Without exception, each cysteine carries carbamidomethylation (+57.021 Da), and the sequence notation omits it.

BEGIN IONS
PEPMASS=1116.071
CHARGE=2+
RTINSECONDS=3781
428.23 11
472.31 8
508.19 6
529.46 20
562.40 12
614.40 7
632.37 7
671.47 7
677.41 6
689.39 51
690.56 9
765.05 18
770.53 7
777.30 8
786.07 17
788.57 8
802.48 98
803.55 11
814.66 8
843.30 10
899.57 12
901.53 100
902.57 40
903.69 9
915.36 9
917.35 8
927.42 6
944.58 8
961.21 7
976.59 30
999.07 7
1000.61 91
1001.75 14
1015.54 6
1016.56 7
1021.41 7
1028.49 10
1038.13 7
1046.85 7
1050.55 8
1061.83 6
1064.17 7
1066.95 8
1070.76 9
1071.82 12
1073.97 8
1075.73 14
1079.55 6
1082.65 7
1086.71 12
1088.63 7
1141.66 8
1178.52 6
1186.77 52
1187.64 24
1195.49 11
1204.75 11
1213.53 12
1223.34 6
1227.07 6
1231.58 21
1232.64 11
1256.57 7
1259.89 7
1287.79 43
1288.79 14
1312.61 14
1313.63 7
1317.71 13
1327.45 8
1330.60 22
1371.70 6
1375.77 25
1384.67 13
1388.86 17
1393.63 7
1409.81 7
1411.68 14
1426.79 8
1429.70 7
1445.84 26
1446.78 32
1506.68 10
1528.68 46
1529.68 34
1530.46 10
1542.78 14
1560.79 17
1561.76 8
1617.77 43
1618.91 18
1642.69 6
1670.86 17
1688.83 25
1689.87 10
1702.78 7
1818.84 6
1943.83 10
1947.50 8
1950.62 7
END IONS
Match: AQDVEAGDGTTSVVVLCGALLR 99%
Modified residues: only the fixed ones; Theoretical neutral mass: 2230.1263 Da; Backbone bonds with an ion: 15 of 21; Source protein: T-complex protein 1 subunit delta (TCDM_09015, V5AR01); Protein positions: 84-105; Protein's organism: Trypanosoma cruzi; Neutral mass: 2230.127 Da; Order not fixed by the main ion series: A1-Q2, D3-E5, S12-V13, A19-L20, L21-R22
Fragment matches:
m/z 472.31: y(4)
m/z 529.46: y(5)
m/z 614.40: b(6)
m/z 689.39: y(6)
m/z 690.56: y(6)+i
m/z 802.48: y(7)
m/z 803.55: y(7)+i
m/z 843.30: b(9)
m/z 901.53: y(8)
m/z 902.57: y(8)+i
m/z 927.42: b(10)-17
m/z 944.58: b(10)
m/z 1000.61: y(9)
m/z 1001.75: y(9)+i
m/z 1016.56: y(20)^2
m/z 1028.49: b(11)-17
m/z 1082.65: y(10)-17
m/z 1186.77: y(11)
m/z 1187.64: y(11)+i
m/z 1213.53: b(13)-18
m/z 1231.58: b(13)
m/z 1232.64: b(13)+i
m/z 1287.79: y(12)
m/z 1288.79: y(12)+i
m/z 1312.61: b(14)-18
m/z 1330.60: b(14)
m/z 1371.70: y(13)-17
m/z 1388.86: y(13)
m/z 1411.68: b(15)-18
m/z 1429.70: b(15)
m/z 1445.84: y(14)
m/z 1542.78: b(16)
m/z 1560.79: y(15)
m/z 1561.76: y(15)+i
m/z 1617.77: y(16)
m/z 1618.91: y(16)+i
m/z 1670.86: y(17)-18
m/z 1688.83: y(17)
m/z 1689.87: y(17)+i
m/z 1702.78: b(17)
m/z 1943.83: b(20)

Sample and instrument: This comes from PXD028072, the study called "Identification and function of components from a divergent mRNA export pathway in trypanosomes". Sample: Trypanosoma cruzi Dm28c. The study looks for protein interactors of the mRNA export factors TcSub2 and TceIF4AIII in Trypanosoma cruzi, to find new parts of the trypanosome mRNA maturation and export machinery. Each bait purification is paired with a wild-type control purification. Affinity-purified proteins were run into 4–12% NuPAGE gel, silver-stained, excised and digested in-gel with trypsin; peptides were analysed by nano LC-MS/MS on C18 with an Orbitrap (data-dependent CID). The sample: strain: Dm28c; treatment: pull-down bait TcSub2. Protein cleavage by trypsin. Spectra were acquired on LTQ Orbitrap XL ETD. Fragments were measured at unit resolution, so match them within 0.5 m/z.